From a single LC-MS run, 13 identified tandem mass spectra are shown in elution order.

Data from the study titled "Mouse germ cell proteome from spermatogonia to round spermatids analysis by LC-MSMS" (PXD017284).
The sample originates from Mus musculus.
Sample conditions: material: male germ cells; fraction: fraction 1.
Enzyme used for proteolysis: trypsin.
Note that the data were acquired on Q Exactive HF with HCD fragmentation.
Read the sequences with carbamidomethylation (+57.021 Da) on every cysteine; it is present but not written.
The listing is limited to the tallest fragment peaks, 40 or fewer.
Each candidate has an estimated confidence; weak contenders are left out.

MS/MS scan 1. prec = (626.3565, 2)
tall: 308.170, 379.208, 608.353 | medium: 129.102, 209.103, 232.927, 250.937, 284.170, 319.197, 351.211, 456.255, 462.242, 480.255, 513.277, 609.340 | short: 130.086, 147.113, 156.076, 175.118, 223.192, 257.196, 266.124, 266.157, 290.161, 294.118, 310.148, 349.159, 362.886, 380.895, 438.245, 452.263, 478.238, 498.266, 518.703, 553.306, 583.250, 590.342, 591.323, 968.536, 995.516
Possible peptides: {"KKEEKPLDHK": "strong, 90%"}
Formula: C55H94N16O17
Matched intensity: 16%
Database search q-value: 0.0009
Order not fixed by the main ion series: E3-K5, P6-D8
Peak identities: y1-H2O+ at 129.102 | y1-NH3+ at 130.086 | y1+ at 147.113 | b2+ at 257.196 | y2+ at 284.170 | y8++ at 498.266 | b9++ at 553.306 | y5-H2O+ at 591.323 | y5+ at 609.340 | b8+ at 968.536 | y8+ at 995.516

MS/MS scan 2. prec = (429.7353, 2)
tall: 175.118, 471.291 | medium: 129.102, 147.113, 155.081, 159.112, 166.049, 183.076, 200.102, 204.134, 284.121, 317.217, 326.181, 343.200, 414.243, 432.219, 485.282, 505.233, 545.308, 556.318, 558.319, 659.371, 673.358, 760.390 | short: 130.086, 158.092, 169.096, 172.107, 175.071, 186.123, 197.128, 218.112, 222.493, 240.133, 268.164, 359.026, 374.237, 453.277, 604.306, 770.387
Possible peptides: {"AQTSPGLGK": "very strong, 99%"}
Formula: C36H63N11O13
Matched intensity: 45%
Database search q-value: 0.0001
Order not fixed by the main ion series: A1-Q2
Peak identities: y1-H2O+ at 129.102 | y1-NH3+ at 130.086 | y1+ at 147.113 | a2+ at 172.107 | b2-NH3+ at 183.076 | y2-H2O+ at 186.123 | b2+ at 200.102 | y2+ at 204.134 | int(PGL) at 268.164 | b3-NH3+ at 284.121 | y3+ at 317.217 | y4+ at 374.237 | y5+ at 471.291 | y6+ at 558.319 | y7+ at 659.371

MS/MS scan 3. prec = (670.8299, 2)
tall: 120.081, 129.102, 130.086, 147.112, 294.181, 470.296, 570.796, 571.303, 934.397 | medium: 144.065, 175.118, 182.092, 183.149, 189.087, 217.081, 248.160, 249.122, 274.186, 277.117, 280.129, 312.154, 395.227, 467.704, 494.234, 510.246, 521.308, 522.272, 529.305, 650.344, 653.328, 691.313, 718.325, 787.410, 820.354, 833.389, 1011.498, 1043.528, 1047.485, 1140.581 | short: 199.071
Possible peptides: {"DTLSHHENIFK": "very strong, 99%"}
Formula: C59H89N17O19
Matched intensity: 56%
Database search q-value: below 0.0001
Order not fixed by the main ion series: D1-T2, S4-H5
Peak identities: imm(F) at 120.081 | y1-H2O+ at 129.102 | y1-NH3+ at 130.086 | y1+ at 147.112 | a2+ at 189.087 | b2-H2O+ at 199.071 | b2+ at 217.081 | y2+ at 294.181 | b3-H2O+ at 312.154 | b8++ at 467.704 | int(HENI) at 494.234 | y4+ at 521.308 | y5+ at 650.344 | b6+ at 691.313 | y6+ at 787.410 | b7+ at 820.354 | b8+ at 934.397 | y8+ at 1011.498 | b9+ at 1047.485

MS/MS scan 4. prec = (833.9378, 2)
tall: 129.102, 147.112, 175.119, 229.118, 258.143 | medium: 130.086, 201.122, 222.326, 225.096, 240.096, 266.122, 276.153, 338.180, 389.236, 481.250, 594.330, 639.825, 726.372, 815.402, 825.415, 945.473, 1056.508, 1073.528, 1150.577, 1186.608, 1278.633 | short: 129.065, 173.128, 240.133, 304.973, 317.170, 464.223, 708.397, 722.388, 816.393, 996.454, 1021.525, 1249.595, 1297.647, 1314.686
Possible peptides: {"KSHQIQGLEEQIEK": "very strong, 99%"}
Formula: C71H119N21O25
Matched intensity: 67%
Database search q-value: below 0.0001
Order not fixed by the main ion series: K1-S2, G7-E9
Peak identities: y1-H2O+ at 129.102 | y1-NH3+ at 130.086 | y1+ at 147.112 | int(SH) at 225.096 | y2-H2O+ at 258.143 | int(HQ) at 266.122 | y2+ at 276.153 | y3+ at 389.236 | b4-NH3+ at 464.223 | b4+ at 481.250 | b5+ at 594.330 | b11++ at 639.825 | b6+ at 722.388 | y12++ at 726.372 | parent-NH3++ at 825.415 | y8+ at 945.473 | b9+ at 1021.525 | y9-NH3+ at 1056.508 | y9+ at 1073.528 | b10+ at 1150.577 | y10+ at 1186.608 | b11+ at 1278.633 | y11-NH3+ at 1297.647 | y11+ at 1314.686

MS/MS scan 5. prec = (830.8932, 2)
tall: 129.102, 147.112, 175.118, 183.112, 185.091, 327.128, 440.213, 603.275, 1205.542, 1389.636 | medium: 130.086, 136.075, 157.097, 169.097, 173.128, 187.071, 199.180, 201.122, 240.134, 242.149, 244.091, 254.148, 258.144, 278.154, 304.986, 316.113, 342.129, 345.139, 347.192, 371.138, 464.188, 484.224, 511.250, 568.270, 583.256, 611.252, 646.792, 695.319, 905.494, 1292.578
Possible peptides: {"ISAPSPEEKEEWMK": "strong, 90%"}
Formula: C73H113N17O25S
Matched intensity: 58%
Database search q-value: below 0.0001
Order not fixed by the main ion series: I1-S2, P6-W12
Peak identities: y1-H2O+ at 129.102 | y1-NH3+ at 130.086 | y1+ at 147.112 | int(PS-CO) at 157.097 | int(AP) at 169.097 | a2+ at 173.128 | b2-H2O+ at 183.112 | int(PS) at 185.091 | b2+ at 201.122 | int(EK-H2O) at 240.134 | b3-H2O+ at 254.148 | int(EK) at 258.144 | y2+ at 278.154 | y9++ at 603.275 | y10++ at 646.792 | y11++ at 695.319 | y9+ at 1205.542 | y10+ at 1292.578 | y11+ at 1389.636

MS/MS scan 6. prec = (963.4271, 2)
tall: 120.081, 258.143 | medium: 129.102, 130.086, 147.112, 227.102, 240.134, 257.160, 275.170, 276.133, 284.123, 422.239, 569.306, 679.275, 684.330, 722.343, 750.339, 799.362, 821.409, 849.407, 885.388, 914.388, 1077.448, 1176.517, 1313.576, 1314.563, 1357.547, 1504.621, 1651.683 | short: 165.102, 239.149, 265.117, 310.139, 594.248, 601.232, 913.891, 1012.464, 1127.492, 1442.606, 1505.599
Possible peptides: {"VGPETEHVYDDDFFQK": "very strong, 99%"}
Formula: C87H120N20O30
Matched intensity: 89%
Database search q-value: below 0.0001
Order not fixed by the main ion series: P3-T5
Peak identities: imm(F) at 120.081 | a2+ at 129.102 | y1-NH3+ at 130.086 | y1+ at 147.112 | int(PE) at 227.102 | y2-H2O+ at 257.160 | y2-NH3+ at 258.143 | y2+ at 275.170 | int(FQ) at 276.133 | int(GPE) at 284.123 | y3+ at 422.239 | y4+ at 569.306 | int(PETEH) at 594.248 | b12++ at 679.275 | y5+ at 684.330 | a7+ at 722.343 | b7+ at 750.339 | y6+ at 799.362 | a8+ at 821.409 | b8+ at 849.407 | y14++ at 885.388 | y15++ at 913.891 | y7+ at 914.388 | b9+ at 1012.464 | y8+ at 1077.448 | b10+ at 1127.492 | y9+ at 1176.517 | y10+ at 1313.576 | b12+ at 1357.547 | y11+ at 1442.606 | b13+ at 1504.621 | b14+ at 1651.683

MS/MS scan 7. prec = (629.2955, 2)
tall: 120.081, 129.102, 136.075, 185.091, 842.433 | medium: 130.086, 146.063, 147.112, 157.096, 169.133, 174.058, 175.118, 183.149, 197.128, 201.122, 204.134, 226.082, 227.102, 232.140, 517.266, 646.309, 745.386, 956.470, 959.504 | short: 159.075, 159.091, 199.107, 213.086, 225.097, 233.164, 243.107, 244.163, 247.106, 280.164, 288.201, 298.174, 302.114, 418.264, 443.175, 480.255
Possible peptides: {"(+42.01)-MQNPVEGLDGR": "very strong, 99%"}
Formula: C51H84N16O19S
Matched intensity: 28%
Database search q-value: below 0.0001
Order not fixed by the main ion series: G7-D9
Peak identities: a1+ at 146.063 | b1+ at 174.058 | y1+ at 175.118 | y2+ at 232.140 | b2+ at 302.114 | y5+ at 517.266 | y6+ at 646.309 | y7+ at 745.386 | y8+ at 842.433 | y9+ at 956.470

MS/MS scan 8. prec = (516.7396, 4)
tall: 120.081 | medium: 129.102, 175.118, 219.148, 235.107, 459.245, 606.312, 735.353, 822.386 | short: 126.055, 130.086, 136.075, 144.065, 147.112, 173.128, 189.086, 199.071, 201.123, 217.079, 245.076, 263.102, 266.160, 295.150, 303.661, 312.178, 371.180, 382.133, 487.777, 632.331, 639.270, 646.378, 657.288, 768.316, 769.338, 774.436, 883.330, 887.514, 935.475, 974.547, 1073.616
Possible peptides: {"VFDEHKEEDLSEFFHR": "strong, 90%"}
Formula: C93H130N24O30
Matched intensity: 74%
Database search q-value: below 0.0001
Order not fixed by the main ion series: V1-D9
Peak identities: imm(F) at 120.081 | int(LS-CO) at 173.128 | y1+ at 175.118 | int(SE-CO) at 189.086 | int(SE-H2O) at 199.071 | int(LS) at 201.123 | int(SE) at 217.079 | a2+ at 219.148 | int(FD-CO) at 235.107 | int(DE) at 245.076 | int(FD) at 263.102 | int(HK) at 266.160 | y2-NH3+ at 295.150 | y4++ at 303.661 | y2+ at 312.178 | int(DEH) at 382.133 | y3+ at 459.245 | y4+ at 606.312 | y5+ at 735.353 | y6+ at 822.386 | y7+ at 935.475

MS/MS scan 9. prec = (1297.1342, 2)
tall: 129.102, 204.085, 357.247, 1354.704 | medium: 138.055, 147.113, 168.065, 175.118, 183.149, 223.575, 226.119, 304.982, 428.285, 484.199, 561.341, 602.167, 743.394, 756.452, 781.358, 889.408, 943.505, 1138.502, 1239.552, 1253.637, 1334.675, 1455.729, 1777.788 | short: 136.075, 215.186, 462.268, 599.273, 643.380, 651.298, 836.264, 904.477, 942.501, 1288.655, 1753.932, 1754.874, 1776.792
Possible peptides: {"KGIYVMESDDTPVTDADLSQAPIK": "strong, 90%"}
Formula: C112H181N27O41S
Matched intensity: 45%
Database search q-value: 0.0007
Order not fixed by the main ion series: K1-Y4, M6-D10, P12-D17, S19-Q20, P22-I23
Peak identities: y1-H2O+ at 129.102 | imm(Y) at 136.075 | y1+ at 147.113 | y3+ at 357.247 | y4+ at 428.285 | b4+ at 462.268 | b5+ at 561.341 | y6+ at 643.380 | y7+ at 756.452 | b10+ at 1138.502 | b11+ at 1239.552 | y13+ at 1354.704 | y17-H2O+ at 1754.874

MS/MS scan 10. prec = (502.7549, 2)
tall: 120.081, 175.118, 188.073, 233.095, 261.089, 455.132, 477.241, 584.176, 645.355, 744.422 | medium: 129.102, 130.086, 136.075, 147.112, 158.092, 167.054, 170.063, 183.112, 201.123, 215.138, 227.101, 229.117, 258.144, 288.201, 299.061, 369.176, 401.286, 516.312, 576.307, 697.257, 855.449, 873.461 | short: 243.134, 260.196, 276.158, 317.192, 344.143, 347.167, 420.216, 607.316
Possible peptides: {"MEVEDLLR": "very strong, 99%"}
Formula: C42H73N11O15S
Matched intensity: 46%
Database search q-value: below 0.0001
Order not fixed by the main ion series: none
Peak identities: y1-NH3+ at 158.092 | y1+ at 175.118 | int(EV-CO) at 201.123 | int(EV) at 229.117 | a2+ at 233.095 | b2+ at 261.089 | y2+ at 288.201 | int(VED) at 344.143 | y3+ at 401.286 | y4+ at 516.312 | y5+ at 645.355 | y6+ at 744.422 | y7-H2O+ at 855.449 | y7+ at 873.461

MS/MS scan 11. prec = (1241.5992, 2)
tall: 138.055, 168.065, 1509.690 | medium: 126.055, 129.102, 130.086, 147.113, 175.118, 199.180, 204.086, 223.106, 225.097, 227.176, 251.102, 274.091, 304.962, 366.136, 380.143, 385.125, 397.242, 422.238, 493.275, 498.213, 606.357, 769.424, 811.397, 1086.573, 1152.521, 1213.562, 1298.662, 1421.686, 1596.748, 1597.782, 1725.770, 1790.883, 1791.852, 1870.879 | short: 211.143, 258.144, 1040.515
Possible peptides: {"LLSTVDQESPAQEDAEYLAFQK": "strong, 90%"}
Formula: C109H168N26O40
Matched intensity: 27%
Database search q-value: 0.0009
Order not fixed by the main ion series: S3-Q7, S9-Q12, E13-E16, F20-Q21
Peak identities: y1-H2O+ at 129.102 | y1-NH3+ at 130.086 | y1+ at 147.113 | a2+ at 199.180 | b2+ at 227.176 | y2-NH3+ at 258.144 | b4-H2O+ at 397.242 | y3+ at 422.238 | y4+ at 493.275 | y5+ at 606.357 | y6+ at 769.424 | y10+ at 1213.562 | y14+ at 1596.748 | y15+ at 1725.770

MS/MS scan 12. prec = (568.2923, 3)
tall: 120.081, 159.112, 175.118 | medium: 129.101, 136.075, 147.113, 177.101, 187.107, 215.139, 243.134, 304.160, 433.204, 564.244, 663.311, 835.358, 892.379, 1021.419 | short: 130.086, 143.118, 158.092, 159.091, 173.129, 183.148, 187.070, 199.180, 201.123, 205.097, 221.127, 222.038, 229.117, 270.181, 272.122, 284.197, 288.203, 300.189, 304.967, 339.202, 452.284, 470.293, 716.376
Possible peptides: {"SVIIGVIEGGDVMEER": "very strong, 99%"}
Formula: C72H123N19O26S
Matched intensity: 59%
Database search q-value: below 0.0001
Order not fixed by the main ion series: S1-V2, I4-G5, V6-I7, G10-D11
Peak identities: y1-NH3+ at 158.092 | a2+ at 159.112 | y1+ at 175.118 | int(EG) at 187.070 | b2+ at 187.107 | int(IE-CO) at 215.139 | int(IE) at 243.134 | int(IGV) at 270.181 | int(GDV) at 272.122 | int(IIG) at 284.197 | b3+ at 300.189 | y2+ at 304.160 | y3+ at 433.204 | b5-H2O+ at 452.284 | b5+ at 470.293 | y4+ at 564.244 | y5+ at 663.311 | y7+ at 835.358 | y8+ at 892.379 | y9+ at 1021.419

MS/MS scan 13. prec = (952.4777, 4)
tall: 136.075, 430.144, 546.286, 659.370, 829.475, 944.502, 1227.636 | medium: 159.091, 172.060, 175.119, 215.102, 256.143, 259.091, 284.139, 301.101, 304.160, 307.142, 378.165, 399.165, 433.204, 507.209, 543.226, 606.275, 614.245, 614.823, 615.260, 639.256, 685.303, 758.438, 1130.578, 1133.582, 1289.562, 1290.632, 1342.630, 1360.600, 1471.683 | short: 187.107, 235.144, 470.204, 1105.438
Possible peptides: {"VDYVEVLEHEEEKKDPVLLAEDPWDAVLLEER": "strong, 90%"}
Formula: C171H264N40O58
Matched intensity: 71%
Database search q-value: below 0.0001
Order not fixed by the main ion series: V1-D2, V4-E5, V6-D22
Peak identities: imm(Y) at 136.075 | imm(W) at 159.091 | y1+ at 175.119 | a2+ at 187.107 | b2+ at 215.102 | int(PW-CO) at 256.143 | int(EE) at 259.091 | int(PW) at 284.139 | y2+ at 304.160 | b3+ at 378.165 | int(DPW) at 399.165 | y3+ at 433.204 | int(PWDA) at 470.204 | int(DYVE) at 507.209 | y4+ at 546.286 | b5+ at 606.275 | y5+ at 659.370 | y6+ at 758.438 | y7+ at 829.475 | y8+ at 944.502 | y9+ at 1130.578 | y10+ at 1227.636 | b22++ at 1290.632